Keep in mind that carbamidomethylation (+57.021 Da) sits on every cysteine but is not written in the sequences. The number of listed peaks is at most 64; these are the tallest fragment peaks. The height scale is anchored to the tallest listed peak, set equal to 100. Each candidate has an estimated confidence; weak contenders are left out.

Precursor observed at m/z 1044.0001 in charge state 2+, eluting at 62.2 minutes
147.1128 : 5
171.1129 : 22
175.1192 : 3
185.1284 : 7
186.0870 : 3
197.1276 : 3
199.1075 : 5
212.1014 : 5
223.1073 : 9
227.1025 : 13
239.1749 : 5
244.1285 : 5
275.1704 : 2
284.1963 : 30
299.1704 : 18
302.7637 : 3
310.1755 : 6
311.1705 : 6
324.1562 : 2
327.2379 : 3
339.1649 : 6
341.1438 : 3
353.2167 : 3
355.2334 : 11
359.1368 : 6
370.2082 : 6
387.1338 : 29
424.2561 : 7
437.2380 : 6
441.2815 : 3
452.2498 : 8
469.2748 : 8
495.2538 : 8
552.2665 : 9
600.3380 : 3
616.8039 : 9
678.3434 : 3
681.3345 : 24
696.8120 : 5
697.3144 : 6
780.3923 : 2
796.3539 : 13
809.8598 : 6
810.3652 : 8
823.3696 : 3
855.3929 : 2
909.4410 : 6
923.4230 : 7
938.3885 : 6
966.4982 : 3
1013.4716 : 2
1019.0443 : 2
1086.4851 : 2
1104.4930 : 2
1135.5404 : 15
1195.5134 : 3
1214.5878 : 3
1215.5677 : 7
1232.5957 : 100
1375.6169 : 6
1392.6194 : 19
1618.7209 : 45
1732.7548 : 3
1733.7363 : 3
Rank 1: AVLANPECPPQ[+0.9840]IDWANYK
Reliability: 0.95
Modifications: deamidation on Q11
Monoisotopic mass: 2085.9830 Da
Share of listed intensity explained: 82%
Backbone bonds with an ion: 13 of 17
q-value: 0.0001
Protein match: ATP synthase subunit d, mitochondrial (ATPsynD, Q24251)
Species: Drosophila melanogaster
Residues the ladder does not order: A1-V2, P6-E7, P10-Q11, A15-N16
Marked peaks: y10 at 1232.60; y13 at 1618.72; b3 at 284.20; int PEC at 387.13; y5 at 681.33; b2 at 171.11; y11 at 1392.62; int LAN at 299.17; y9 at 1135.54; int PE at 227.10; y6 at 796.35; b4 at 355.23; int PPQ[+0.9840]ID at 552.27; y10++ at 616.80; b5-NH3 at 452.25; y4 at 495.25; b5 at 469.27; y13++ isotope at 810.37; int LA at 185.13; y10-NH3 at 1215.57; y7 at 909.44; int PPQ[+0.9840]I at 437.24; y2 at 310.18; y11-NH3 at 1375.62; y13++ at 809.86; y11++ isotope at 697.31; int NP at 212.10; int PE-CO at 199.11; y11++ at 696.81; y1 at 147.11; y10-H2O at 1214.59; int NPE at 341.14; b7-NH3 at 678.34; a5 at 441.28; y14 at 1732.75; int AN at 186.09; a4 at 327.24; b8 at 855.39; int PPQ[+0.9840] at 324.16

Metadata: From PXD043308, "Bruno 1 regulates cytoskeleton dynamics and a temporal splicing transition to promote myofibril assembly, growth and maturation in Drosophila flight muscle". The origin of the sample is Drosophila melanogaster. Experimental condition: material: flight muscle. enzyme=trypsin. The instrument was Q Exactive HF, and the fragmentation method was HCD.